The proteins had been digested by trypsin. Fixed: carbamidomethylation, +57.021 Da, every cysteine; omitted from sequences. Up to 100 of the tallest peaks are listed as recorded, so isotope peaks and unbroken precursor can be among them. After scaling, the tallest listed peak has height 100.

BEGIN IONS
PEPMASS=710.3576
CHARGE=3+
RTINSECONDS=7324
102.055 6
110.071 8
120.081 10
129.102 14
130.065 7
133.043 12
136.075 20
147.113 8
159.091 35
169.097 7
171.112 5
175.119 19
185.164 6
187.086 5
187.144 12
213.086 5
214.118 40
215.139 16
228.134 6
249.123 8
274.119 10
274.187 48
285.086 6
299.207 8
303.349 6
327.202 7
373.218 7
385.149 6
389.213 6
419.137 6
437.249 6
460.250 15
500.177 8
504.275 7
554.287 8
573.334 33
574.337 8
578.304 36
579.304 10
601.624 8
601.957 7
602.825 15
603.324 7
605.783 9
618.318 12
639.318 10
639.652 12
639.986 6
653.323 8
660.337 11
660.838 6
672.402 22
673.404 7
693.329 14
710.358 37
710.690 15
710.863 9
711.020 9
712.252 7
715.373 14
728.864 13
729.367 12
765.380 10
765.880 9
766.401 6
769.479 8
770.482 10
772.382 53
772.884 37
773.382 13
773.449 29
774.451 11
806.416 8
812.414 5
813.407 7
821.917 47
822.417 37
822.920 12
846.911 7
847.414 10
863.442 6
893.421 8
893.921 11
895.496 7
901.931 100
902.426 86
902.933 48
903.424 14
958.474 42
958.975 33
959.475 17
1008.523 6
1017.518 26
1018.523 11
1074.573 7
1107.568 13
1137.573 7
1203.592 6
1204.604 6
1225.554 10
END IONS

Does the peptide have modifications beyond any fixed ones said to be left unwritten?
No, none to report.

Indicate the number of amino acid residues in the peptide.
The peptide has 19 residues.

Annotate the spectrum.
102.055 = Imm-E, 110.071 = Imm-H, 120.081 = Imm-F, 133.043 = Imm-C(cam), 175.119 = y1, 214.118 = b3, 274.119 = IC internal, 299.207 = a4, 327.202 = b4, 460.250 = y8^2, 578.304 = y5, 579.304 = y5 isotope, 602.825 = y10^2, 603.324 = y10^2 isotope, 605.783 = b11^2, 639.318 = y16^3, 639.652 = y16^3 isotope, 639.986 = y16^3 2nd isotope, 653.323 = b12-H2O^2, 660.337 = y11^2, 660.838 = y11^2 isotope, 693.329 = y6, 710.358 = p^3, 710.690 = p^3 isotope, 711.020 = p^3 2nd isotope, 728.864 = y12^2, 729.367 = y12^2 isotope, 772.382 = y13^2, 772.884 = y13^2 isotope, 773.382 = y13^2 2nd isotope, 806.416 = y7, 813.407 = y14-NH3^2, 821.917 = y14^2, 822.417 = y14^2 isotope, 822.920 = y14^2 2nd isotope, 893.421 = y15-NH3^2, 893.921 = y15-NH3^2 isotope, 901.931 = y15^2, 902.426 = y15^2 isotope, 902.933 = y15^2 2nd isotope, 958.474 = y16^2, 958.975 = y16^2 isotope, 959.475 = y16^2 2nd isotope

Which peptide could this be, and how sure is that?
GGVICVSHDRELIDAFANR (prob. 0.99)